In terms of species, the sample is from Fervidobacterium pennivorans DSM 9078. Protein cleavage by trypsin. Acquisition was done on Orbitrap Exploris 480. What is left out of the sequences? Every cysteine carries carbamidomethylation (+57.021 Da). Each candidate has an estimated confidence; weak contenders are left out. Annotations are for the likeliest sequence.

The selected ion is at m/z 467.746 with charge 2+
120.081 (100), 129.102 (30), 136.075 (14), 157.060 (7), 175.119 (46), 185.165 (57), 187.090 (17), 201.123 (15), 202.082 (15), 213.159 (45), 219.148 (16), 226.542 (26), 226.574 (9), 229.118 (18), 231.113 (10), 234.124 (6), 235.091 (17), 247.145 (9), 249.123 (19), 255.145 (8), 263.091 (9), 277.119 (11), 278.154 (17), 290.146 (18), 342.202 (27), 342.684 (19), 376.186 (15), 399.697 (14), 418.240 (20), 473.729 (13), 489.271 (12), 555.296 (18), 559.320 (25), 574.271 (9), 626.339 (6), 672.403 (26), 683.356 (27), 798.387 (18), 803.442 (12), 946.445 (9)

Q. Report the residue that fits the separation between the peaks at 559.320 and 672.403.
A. Peak-to-peak difference 113.083; matches leucine or isoleucine (L/I), residue mass 113.084.

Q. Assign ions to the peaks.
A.
175.119 y1
672.403 y6
559.320 y5
235.091 a2
803.442 y7
263.091 b2
255.145 y2-NH3

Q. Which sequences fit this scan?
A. MMISSIPR
Confidence: 99%

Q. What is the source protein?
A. Transcriptional regulator (Ferpe_2047, H9UF01), residues 72 to 79.

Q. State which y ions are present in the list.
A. y1, y5, y6 and y7.

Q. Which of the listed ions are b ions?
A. b2.

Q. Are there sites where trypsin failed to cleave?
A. Zero.